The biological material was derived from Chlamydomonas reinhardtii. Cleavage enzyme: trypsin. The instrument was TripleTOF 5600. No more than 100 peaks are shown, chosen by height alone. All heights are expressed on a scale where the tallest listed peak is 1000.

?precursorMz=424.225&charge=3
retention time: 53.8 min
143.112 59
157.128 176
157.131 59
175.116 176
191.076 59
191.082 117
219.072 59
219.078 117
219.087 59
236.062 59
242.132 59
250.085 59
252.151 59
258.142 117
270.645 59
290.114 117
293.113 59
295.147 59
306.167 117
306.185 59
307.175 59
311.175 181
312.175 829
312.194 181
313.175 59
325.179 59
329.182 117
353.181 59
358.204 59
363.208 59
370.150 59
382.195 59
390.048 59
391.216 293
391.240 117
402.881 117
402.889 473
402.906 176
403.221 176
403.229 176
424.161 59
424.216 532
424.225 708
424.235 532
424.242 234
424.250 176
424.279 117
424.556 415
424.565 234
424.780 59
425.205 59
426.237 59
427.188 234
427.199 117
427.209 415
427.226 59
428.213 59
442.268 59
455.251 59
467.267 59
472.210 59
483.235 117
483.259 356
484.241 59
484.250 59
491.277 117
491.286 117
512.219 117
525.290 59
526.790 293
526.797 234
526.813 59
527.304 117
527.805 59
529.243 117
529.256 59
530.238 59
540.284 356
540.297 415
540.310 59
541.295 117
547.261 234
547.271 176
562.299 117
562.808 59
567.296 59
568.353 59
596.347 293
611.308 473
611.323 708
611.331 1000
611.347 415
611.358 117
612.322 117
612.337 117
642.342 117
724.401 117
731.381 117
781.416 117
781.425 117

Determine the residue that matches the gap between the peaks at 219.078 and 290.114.
With a residue mass of 71.037, alanine (A) matches the gap of 71.036.

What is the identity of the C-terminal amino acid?
Arginine, written R.

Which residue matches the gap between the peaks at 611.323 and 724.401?
The step is 113.078; leucine or isoleucine (L/I) has residue mass 113.084 and matches it.

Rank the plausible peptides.
M(+15.99)AASLGIAIDHR - 0.99

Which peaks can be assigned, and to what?
175.116 = y1, 312.175 = y2, 427.209 = y3, 540.284 = y4, 270.645 = y4++, 611.323 = y5, 306.167 = y5++, 724.401 = y6, 781.425 = y7, 391.216 = y7++, 491.277 = y9++, 526.797 = y10++, 562.299 = y11++, 219.078 = b2, 290.114 = b3, 547.261 = b6, 731.381 = b8, 295.147 = y2-NH3, 472.210 = b5-H2O, 529.243 = b6-H2O, 191.082 = a2, 402.889 = precursor-CH4SO+++, 258.142 = int SLG, 403.221 = precursor-CH4SO+++ 13C, 428.213 = y3 13C